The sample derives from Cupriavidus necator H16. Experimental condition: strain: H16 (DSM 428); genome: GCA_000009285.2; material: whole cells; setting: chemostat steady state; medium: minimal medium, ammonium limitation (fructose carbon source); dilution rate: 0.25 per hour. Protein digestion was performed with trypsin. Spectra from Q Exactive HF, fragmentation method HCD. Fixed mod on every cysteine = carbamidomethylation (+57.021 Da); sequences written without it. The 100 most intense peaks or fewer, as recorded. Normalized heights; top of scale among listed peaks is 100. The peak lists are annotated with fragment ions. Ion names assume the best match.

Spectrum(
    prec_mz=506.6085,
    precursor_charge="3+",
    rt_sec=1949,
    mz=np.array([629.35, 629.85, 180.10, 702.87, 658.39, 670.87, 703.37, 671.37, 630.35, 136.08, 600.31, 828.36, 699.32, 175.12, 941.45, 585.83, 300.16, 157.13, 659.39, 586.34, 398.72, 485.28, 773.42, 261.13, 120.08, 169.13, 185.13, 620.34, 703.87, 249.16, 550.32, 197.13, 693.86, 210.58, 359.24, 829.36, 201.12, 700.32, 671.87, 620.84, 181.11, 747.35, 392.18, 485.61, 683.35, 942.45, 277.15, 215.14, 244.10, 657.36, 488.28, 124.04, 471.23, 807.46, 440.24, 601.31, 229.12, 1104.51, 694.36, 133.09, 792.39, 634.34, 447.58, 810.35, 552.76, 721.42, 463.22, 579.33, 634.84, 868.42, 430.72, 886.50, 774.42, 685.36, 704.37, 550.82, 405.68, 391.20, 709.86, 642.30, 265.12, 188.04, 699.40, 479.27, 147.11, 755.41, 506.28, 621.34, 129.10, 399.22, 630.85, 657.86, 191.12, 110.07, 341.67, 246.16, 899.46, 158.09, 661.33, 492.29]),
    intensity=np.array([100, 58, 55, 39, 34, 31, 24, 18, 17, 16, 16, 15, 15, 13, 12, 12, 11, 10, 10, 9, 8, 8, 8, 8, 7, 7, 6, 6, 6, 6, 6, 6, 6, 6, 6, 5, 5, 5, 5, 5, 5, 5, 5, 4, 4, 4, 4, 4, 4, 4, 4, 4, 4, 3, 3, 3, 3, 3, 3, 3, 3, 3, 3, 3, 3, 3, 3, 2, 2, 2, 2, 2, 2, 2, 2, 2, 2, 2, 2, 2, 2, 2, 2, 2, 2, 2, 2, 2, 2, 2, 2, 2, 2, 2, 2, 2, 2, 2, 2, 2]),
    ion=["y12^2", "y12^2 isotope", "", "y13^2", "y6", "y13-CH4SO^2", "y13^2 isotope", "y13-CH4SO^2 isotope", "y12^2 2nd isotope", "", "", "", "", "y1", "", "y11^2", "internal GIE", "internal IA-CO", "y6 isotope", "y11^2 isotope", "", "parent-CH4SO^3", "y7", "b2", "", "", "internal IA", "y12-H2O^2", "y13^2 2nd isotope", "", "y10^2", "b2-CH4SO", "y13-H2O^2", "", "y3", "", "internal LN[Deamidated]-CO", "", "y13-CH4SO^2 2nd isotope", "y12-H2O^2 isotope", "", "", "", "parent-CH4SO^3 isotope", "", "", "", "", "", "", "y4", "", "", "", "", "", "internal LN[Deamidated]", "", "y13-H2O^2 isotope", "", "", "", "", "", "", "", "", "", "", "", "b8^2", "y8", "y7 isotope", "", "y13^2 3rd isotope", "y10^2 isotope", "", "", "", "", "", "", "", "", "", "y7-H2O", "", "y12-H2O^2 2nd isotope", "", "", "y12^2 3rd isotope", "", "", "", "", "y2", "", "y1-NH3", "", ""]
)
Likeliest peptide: IM[Oxidation]SAGRLN[Deamidated]GIEIAR 0.99
Mods: oxidation on M2 and deamidation on N8; Theoretical neutral mass: 1516.8032 Da; Share of listed intensity explained: 62%; Protein match: Small ribosomal subunit protein uS3 (rpsC, Q0K625); Protein positions: 151-164; Precursor neutral mass: 1516.804 Da